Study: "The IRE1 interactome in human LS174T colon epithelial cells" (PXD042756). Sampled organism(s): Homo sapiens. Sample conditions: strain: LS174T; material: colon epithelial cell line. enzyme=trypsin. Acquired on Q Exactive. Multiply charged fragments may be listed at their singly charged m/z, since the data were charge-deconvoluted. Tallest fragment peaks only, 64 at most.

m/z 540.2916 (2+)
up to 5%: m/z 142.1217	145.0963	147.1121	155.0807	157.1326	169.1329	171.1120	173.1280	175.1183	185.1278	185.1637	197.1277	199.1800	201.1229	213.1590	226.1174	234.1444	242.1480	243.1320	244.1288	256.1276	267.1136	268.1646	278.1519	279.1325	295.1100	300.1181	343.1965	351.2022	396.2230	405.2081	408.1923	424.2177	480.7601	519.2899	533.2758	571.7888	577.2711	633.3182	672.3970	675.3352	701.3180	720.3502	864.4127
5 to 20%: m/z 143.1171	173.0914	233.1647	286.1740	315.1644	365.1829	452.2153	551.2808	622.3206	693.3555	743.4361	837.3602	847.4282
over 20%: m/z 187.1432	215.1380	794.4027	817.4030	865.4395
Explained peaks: y1 = 147.1121, y2 = 278.1519, y3 = 365.1829, y4 = 452.2153, y5 = 551.2808, y6 = 622.3206, y7 = 693.3555, y8 = 794.4027, y9 = 865.4395, b2 = 215.1380, b3 = 286.1740, y5-H2O = 533.2758, y9-H2O = 847.4282, y9-H2O 2+ = 424.2177, y10-H2O 2+ = 480.7601, b2-H2O = 197.1277, b3-H2O = 268.1646, a2 = 187.1432, internal AV-CO = 143.1171, internal AT-CO = 145.0963, internal AT-H2O = 155.0807, internal LA-CO = 157.1326, internal AV = 171.1120, internal AT = 173.0914, internal LA = 185.1278, internal ATA-H2O = 226.1174, internal AAV = 242.1480, internal ATA = 244.1288, internal ATAA = 315.1644, internal TAAV = 343.1965
Proposed peptides:
#1 TLATAAVSSMK | 99%
Mods: none | Theoretical neutral mass: 1078.5692 Da | Backbone bonds with an ion: 9 of 10 | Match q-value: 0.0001 | From protein: Gamma-adducin (ADD3, Q9UEY8) | Position in protein: 234-244 | Protein's organism: Homo sapiens | Precursor neutral mass: 1078.569 Da